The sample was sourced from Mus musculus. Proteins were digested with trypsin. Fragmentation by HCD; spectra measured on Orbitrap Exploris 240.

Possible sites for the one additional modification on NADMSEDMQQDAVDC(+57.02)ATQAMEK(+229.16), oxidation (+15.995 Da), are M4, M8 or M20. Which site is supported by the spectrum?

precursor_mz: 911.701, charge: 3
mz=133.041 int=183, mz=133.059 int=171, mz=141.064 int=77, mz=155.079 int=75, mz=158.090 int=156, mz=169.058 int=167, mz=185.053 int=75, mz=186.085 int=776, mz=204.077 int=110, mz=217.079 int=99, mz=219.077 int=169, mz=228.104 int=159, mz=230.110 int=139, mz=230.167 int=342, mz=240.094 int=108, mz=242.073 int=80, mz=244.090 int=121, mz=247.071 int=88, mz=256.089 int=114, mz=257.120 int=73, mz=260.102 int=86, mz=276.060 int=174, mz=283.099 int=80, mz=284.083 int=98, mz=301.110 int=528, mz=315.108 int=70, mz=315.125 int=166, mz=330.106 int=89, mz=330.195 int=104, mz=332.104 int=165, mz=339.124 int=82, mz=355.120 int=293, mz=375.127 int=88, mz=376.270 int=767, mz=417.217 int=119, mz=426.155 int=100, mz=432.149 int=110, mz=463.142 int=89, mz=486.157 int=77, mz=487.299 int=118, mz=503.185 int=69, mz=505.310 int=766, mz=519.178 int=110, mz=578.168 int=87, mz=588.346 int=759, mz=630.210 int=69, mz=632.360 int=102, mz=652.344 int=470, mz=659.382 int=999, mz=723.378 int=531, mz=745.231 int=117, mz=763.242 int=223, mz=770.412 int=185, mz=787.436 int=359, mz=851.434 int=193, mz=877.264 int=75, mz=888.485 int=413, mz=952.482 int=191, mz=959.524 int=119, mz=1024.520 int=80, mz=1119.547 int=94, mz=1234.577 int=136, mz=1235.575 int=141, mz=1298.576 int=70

The site is M20, and the peptide is written NADMSEDMQQDAVDC(+57.02)ATQAM(+15.99)EK(+229.16). Localization to M20 is in line with y3 at 652.344, y4 at 723.378 and y5 at 851.434; localization to M8 is not. The ions y3 at 652.344, y4 at 723.378 and b7 at 763.242 fit M20 and not M4.

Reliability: secure
Marked peaks:
133.041 → immonium C(cam)
158.090 → a2
169.058 → b2-NH3
186.085 → b2
217.079 → int SE
219.077 → int MS
230.110 → int TQ
230.167 → intact tag
244.090 → int QD
247.071 → int DM
257.120 → int QQ
260.102 → int MQ
276.060 → int DC(+57.02)
283.099 → b3-H2O
284.083 → b3-NH3
301.110 → b3
315.125 → int QDA
332.104 → int SED
375.127 → int DMQ
376.270 → y1
417.217 → y5-H2O^2
432.149 → b4
463.142 → int DMSE
487.299 → y2-H2O
503.185 → int DMQQ
505.310 → y2
519.178 → b5
588.346 → y3-CH4SO
630.210 → b6-H2O
652.344 → y3
659.382 → y4-CH4SO
723.378 → y4
745.231 → b7-H2O
763.242 → b7
787.436 → y5-CH4SO
851.434 → y5
877.264 → b8-NH3
888.485 → y6-CH4SO
952.482 → y6
959.524 → y7-CH4SO
1119.547 → y8-CH4SO
1234.577 → y9-CH4SO
1235.575 → y9-CH4SO 13C
1298.576 → y9